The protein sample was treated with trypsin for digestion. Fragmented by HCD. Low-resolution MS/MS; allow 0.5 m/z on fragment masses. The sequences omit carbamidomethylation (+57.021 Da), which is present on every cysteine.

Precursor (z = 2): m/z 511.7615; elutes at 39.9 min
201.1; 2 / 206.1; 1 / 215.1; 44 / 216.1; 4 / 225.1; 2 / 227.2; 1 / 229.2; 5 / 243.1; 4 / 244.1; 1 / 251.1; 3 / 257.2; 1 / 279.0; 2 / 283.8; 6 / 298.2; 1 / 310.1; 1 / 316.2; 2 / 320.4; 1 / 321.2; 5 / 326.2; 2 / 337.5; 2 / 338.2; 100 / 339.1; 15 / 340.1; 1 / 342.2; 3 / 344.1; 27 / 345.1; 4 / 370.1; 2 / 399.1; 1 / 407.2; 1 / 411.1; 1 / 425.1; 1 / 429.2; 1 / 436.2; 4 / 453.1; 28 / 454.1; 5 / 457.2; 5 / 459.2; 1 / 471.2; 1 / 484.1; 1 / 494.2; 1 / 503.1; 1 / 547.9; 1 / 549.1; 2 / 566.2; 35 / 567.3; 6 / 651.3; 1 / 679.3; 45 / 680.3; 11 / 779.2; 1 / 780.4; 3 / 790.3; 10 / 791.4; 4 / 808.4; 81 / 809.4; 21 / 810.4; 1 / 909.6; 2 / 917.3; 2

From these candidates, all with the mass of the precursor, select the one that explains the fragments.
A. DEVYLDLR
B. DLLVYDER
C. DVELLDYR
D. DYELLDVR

Option: C; peptide: DVELLDYR.

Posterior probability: 0.99
Fragment matches: 215.1 (b2+), 283.8 (y4++), 321.2 (y2-NH3+), 326.2 (b3-H2O+), 338.2 (y2+), 344.1 (b3+), 436.2 (y3-NH3+), 453.1 (y3+), 454.1 (y3+ M+1), 457.2 (b4+), 566.2 (y4+), 567.3 (y4+ M+1), 679.3 (y5+), 680.3 (y5+ M+1), 790.3 (y6-H2O+), 808.4 (y6+), 809.4 (y6+ M+1)